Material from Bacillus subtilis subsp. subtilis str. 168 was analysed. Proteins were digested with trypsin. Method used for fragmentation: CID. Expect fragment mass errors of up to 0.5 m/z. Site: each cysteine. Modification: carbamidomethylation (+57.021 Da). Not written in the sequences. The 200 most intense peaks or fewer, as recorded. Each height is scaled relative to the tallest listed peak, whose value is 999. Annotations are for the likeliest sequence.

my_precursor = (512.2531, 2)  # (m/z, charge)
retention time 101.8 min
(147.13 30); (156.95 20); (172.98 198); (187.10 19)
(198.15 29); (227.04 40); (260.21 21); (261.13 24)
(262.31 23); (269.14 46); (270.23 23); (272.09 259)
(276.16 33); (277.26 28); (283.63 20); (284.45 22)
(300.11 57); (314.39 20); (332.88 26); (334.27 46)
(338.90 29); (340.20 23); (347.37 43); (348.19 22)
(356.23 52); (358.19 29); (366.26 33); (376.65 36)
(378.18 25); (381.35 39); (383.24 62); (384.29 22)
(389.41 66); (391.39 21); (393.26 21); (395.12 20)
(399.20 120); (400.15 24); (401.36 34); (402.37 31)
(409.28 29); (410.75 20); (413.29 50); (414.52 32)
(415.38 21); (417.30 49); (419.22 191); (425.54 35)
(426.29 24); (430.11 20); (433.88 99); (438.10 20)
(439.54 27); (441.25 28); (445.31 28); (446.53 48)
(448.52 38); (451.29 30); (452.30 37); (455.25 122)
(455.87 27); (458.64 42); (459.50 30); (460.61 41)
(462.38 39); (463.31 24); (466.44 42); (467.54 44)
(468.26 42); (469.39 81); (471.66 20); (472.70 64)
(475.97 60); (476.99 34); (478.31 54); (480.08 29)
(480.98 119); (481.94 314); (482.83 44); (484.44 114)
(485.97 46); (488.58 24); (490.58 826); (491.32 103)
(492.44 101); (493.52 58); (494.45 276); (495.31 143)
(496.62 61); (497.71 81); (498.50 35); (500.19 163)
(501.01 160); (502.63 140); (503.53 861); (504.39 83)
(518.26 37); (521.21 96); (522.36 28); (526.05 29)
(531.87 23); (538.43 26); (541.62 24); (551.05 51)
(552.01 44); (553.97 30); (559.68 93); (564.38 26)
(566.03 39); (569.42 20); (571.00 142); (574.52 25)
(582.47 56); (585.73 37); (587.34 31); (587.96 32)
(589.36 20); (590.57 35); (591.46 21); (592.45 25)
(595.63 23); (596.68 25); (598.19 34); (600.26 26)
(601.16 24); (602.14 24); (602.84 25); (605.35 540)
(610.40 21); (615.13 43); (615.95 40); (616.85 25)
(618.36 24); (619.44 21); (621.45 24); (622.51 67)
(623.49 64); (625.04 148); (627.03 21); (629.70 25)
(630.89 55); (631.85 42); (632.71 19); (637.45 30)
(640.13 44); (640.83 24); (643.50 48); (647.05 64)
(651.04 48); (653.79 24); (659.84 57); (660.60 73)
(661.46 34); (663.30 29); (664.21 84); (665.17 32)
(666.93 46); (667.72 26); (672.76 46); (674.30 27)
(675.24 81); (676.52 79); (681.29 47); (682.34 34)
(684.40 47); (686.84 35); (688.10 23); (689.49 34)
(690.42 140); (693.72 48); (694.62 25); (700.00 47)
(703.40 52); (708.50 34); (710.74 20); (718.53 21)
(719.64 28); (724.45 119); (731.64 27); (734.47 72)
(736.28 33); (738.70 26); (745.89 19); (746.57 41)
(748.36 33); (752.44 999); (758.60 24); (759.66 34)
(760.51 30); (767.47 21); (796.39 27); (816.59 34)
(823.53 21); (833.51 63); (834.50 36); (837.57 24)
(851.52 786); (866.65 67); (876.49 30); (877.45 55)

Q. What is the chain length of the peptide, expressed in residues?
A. A total of 8 residues.

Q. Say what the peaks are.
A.
147.13,y1 +K
276.16,y2 +E
605.35,y5 +SEL
752.44,y6 +F
851.52,y7 +V
172.98,b1 +[Carbamyl]-E
272.09,b2 +V
419.22,b3 +F
748.36,b6 +SEL
877.45,b7 +E
503.53,p-H2O^2

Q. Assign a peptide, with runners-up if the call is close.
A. [Carbamyl]-EVFSELEK
Posterior probability: 0.85
Alternative assignments: n/a

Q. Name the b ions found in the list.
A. b1, b2, b3, b6 and b7.

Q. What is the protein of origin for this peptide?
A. Sirohydrochlorin ferrochelatase (sirB, O34632), residues 175 to 182.

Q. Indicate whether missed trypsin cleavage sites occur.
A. No site was missed.